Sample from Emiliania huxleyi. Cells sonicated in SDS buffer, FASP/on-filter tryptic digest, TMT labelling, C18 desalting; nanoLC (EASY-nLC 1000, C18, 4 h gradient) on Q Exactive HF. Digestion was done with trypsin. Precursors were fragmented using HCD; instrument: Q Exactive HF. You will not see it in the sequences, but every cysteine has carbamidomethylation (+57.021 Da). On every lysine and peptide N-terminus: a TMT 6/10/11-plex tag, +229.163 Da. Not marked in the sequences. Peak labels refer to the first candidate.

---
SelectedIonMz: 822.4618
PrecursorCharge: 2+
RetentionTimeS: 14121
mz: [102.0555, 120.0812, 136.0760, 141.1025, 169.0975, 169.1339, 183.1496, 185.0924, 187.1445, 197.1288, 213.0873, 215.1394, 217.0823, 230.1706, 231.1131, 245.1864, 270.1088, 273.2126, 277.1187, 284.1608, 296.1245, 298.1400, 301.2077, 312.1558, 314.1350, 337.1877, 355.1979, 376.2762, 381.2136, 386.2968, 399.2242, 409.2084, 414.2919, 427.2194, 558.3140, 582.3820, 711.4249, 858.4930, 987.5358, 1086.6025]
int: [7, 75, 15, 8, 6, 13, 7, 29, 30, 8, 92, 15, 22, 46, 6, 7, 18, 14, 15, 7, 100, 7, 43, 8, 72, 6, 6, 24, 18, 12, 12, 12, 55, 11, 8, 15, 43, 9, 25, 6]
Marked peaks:
- 102.0555: imm E
- 120.0812: imm F
- 230.1706: whole tag
- 245.1864: y2+
- 273.2126: a1+
- 296.1245: internal-PDT-H2O
- 298.1400: internal-PAE
- 301.2077: b1+
- 312.1558: internal-VPD
- 314.1350: internal-PDT
- 386.2968: a2+
- 414.2919: b2+
- 427.2194: internal-PDTL
- 558.3140: y5+
- 582.3820: b4+
- 711.4249: b5+
- 858.4930: b6+
- 987.5358: b7+
- 1086.6025: b8+
Candidate: ALPAEFEVPDTLL
Certainty: confident
Also possible: -
Modified residues: only the fixed ones; Monoisotopic mass: 1642.9021 Da; Cleavages seen: 8 of 12; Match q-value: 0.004; Measured neutral mass: 1642.909 Da; Residues the ladder does not order: P3-A4, P9-T11